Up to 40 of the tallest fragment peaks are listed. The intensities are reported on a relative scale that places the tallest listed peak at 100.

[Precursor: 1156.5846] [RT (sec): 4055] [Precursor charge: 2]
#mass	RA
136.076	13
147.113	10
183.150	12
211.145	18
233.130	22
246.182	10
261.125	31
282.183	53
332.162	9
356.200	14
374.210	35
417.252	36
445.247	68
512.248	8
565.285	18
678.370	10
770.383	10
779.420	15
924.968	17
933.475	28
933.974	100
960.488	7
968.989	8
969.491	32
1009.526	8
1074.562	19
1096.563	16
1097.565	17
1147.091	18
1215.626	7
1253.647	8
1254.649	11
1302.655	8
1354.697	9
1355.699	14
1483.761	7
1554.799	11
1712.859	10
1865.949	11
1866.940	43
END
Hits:
* IINTASPAGLFGNFGQANYSAAK	uncertain
Identified fragments: 136.076: Imm-Y, 147.113: y1, 1712.859: y17

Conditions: Sample origin: Saccharomyces cerevisiae. Sample details: material: mitochondria; method: Orbitrap Exploris 480, DDA positive mode. Enzyme: trypsin.